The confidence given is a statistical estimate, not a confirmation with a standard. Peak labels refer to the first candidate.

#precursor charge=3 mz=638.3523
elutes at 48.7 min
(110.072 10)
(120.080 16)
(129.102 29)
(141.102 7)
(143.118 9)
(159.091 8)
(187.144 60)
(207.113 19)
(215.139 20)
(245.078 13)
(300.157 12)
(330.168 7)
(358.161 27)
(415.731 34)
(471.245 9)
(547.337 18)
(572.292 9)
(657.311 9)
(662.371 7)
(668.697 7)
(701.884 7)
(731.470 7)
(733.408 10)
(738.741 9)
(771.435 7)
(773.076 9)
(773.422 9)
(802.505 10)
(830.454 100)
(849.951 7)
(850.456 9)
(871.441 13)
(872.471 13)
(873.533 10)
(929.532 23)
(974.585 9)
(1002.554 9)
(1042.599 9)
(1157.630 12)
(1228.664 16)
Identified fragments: y4 at 547.337, y5 +D at 662.371, y6 +A at 733.408, y7 +P at 830.454, y7^2 at 415.731, y8 +V at 929.532, y9 +I at 1042.599, y10 +D at 1157.630, y11 +A at 1228.664, y15^2 at 849.951, b2 +TL at 215.139, b3 +D at 330.168, b5 +EL at 572.292, b8 +IAD at 871.441, y1-H2O at 129.102, a2 at 187.144, internal-DE at 245.078, internal-IAD at 300.157, internal-LDE at 358.161, internal-LDEL at 471.245, y15^2 iso1 at 850.456
Shortlist:
  TLDELIADIVPADIRMK (prob. 99%)
Modified residues: none; Molecular formula: C84H145N21O27S; Monoisotopic mass: 1912.0339 Da; Error: +0.6 ppm; Bonds covered: 11 of 16; Protein match: Glycine dehydrogenase (decarboxylating) (gcvP, B2UNH4); Location: 30-46

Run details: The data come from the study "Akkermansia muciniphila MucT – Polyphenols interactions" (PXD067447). organism=Akkermansia muciniphila ATCC BAA-835. Conditions of this sample: strain: MucT (ATCC BAA-835); material: cells; medium: basal medium; treatment: vehicle control; time: 12 h. Proteins were proteolysed with trypsin. Mass spectrometer Orbitrap Exploris 480, fragmentation HCD.